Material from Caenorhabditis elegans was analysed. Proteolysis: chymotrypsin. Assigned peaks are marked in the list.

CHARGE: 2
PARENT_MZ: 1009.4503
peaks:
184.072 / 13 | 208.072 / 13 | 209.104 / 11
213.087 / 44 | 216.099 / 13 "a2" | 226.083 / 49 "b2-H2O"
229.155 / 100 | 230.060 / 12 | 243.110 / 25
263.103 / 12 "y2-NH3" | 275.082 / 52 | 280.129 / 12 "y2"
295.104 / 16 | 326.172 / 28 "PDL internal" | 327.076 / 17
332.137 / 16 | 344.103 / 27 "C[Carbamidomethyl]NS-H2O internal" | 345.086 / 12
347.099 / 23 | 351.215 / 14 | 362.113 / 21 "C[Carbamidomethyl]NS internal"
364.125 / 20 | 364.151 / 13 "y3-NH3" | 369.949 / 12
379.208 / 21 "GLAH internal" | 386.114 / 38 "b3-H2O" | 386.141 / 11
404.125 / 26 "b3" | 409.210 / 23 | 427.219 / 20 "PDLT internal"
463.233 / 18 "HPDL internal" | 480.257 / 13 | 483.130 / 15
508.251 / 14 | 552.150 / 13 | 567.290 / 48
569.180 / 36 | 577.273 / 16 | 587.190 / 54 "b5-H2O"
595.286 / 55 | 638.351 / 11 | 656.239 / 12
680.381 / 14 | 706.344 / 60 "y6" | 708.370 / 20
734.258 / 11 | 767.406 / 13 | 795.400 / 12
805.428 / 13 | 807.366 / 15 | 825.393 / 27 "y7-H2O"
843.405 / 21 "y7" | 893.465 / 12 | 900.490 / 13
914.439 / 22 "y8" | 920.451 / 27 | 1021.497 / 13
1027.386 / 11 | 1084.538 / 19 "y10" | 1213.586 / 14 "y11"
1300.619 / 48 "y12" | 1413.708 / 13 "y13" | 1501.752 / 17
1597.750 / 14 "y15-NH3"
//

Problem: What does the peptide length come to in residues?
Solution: Peptide length = 18 residues.

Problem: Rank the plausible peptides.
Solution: ENC[Carbamidomethyl]NSISEGLAHPDLTNF
Reliability: confident
Alternatives: none close

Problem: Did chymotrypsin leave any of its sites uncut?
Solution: Missed after L10 and L15; count 2.